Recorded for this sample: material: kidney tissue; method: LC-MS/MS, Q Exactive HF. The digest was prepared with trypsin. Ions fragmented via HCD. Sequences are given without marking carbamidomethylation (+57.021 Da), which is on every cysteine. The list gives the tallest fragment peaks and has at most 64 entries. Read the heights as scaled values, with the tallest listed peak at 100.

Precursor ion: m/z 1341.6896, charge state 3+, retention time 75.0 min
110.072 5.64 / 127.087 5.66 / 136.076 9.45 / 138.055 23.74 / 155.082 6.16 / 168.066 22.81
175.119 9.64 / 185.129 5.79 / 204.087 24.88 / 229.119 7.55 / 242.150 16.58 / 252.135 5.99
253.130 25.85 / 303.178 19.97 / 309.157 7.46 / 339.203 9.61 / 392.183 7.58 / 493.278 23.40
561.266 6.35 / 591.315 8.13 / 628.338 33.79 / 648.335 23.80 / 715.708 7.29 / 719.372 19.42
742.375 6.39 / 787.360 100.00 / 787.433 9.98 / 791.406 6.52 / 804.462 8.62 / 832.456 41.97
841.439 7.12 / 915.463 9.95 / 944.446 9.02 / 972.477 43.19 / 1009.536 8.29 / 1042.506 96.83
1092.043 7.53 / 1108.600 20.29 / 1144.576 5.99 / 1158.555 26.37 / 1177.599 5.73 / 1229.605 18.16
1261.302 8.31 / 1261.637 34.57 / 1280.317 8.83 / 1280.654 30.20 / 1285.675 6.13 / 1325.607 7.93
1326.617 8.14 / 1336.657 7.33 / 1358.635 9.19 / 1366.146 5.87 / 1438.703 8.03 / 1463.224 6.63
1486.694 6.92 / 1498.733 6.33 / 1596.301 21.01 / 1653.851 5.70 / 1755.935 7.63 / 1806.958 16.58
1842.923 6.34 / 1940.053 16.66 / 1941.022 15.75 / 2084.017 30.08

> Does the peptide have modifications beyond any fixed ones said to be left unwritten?
The answer is no.

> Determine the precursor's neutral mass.
Applying (m/z − 1.00728) × 3 yields 4022.047 Da.

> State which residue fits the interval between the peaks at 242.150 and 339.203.
Gap of 97.053 observed, consistent with residue mass 97.053 for proline (P).

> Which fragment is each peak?
787.36 -> y6 | 1042.51 -> y18^2 | 972.48 -> y8 | 832.46 -> b9 | 1261.64 -> y35^3 isotope | 1280.65 -> y36^3 isotope | 2084.02 -> y18 | 1158.56 -> y9 | 493.28 -> b6 | 1596.30 -> y29^2 | 303.18 -> y2 | 719.37 -> b8 | 1940.05 -> b20 | 242.15 -> b3 | 915.46 -> y7 | 175.12 -> y1 | 339.20 -> b4 | 1358.64 -> y11 | 944.45 -> y16^2 | 1280.32 -> y36^3 | 804.46 -> a9 | 1261.30 -> y35^3 | 591.32 -> int PPGPEL | 1092.04 -> y19^2 | 309.16 -> int GPPG | 1486.69 -> y12 | 561.27 -> y4 | 1842.92 -> y34^2 | 155.08 -> int GP | 1285.68 -> b14 | 252.14 -> int GPP | 185.13 -> b2 | 127.09 -> int GP-CO

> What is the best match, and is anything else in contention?
LAGPPGPELPVAGEKNEALVPVNSSLQEAWGKPEEEQR
Estimated probability: 99%
Runners-up: none close